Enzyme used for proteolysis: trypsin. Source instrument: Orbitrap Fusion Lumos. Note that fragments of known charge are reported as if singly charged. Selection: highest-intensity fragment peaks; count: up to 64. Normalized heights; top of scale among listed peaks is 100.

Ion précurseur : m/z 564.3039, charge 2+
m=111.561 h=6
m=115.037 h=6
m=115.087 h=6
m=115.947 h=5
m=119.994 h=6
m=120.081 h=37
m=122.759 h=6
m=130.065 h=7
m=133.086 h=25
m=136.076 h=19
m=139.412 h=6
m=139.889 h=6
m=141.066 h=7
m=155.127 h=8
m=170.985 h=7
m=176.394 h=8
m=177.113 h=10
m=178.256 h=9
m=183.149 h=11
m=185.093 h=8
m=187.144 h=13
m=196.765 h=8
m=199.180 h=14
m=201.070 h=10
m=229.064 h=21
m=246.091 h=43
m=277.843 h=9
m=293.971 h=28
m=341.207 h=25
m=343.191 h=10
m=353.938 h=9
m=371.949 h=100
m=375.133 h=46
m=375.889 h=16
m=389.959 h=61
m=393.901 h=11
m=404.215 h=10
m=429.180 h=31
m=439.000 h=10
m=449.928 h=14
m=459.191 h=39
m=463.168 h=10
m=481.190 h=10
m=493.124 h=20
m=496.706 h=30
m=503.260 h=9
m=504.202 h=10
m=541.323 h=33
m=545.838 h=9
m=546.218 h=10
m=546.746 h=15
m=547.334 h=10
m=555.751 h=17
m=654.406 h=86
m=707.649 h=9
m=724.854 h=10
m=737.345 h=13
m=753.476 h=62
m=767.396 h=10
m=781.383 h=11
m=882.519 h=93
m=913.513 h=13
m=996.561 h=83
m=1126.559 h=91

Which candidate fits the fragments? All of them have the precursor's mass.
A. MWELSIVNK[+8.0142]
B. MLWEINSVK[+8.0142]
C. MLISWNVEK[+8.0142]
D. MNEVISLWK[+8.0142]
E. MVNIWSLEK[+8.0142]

Answer: D, MNEVISLWK[+8.0142]. Matching the b and y ions to the spectrum gives 2 for A, 2 for B, 2 for C, 9 for D and 2 for E.

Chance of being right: 0.99
Interpreted peaks: y7 = 882.519; y5 = 654.406; y8 = 996.561; y6 = 753.476; b3 = 375.133; b2 = 246.091; y4 = 541.323; y2 = 341.207; b2-NH3 = 229.064; y1 = 155.127